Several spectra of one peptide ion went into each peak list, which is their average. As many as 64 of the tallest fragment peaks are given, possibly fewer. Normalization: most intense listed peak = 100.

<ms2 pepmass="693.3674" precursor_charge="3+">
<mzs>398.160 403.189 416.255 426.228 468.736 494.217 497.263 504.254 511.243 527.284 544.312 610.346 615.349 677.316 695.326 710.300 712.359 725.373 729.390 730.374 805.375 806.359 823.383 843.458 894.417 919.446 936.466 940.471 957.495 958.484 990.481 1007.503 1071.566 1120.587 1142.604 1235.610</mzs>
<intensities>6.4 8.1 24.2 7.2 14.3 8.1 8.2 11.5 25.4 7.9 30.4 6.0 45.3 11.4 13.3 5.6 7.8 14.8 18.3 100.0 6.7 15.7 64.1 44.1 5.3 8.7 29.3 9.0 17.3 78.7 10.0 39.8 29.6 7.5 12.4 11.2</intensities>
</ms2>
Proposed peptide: IGPNEPSQLAIDLN(deam)AQGLAR
Confidence in the match: 99%
PTMs: deamidation on N14 | Formula: C89H148N26O31 | Bonds covered: 11 of 19 | Protein match: Fructose-bisphosphate aldolase, cytoplasmic isozyme (P08440) | Organism: Zea mays
Annotation:
| m/z | ion |
|---|---|
| 398.16 | internal GPNE |
| 416.26 | y4 |
| 426.23 | internal PSQL |
| 494.22 | b5-NH3 |
| 497.26 | internal PSQLA |
| 511.24 | b5 |
| 527.28 | y5-NH3 |
| 544.31 | y5 |
| 610.35 | internal PSQLAI |
| 615.35 | y6 |
| 677.32 | b7-H2O |
| 695.33 | b7 |
| 730.37 | y7 |
| 805.38 | b8-H2O |
| 806.36 | b8-NH3 |
| 823.38 | b8 |
| 843.46 | y8 |
| 919.45 | b9-NH3 |
| 936.47 | b9 |
| 940.47 | y9-H2O |
| 958.48 | y9 |
| 990.48 | b10-NH3 |
| 1007.50 | b10 |
| 1071.57 | y10 |
| 1120.59 | b11 |
| 1142.60 | y11 |
| 1235.61 | b12 |

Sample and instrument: The biological source of the sample is Zea mays. MS/MS fragmentation: CID.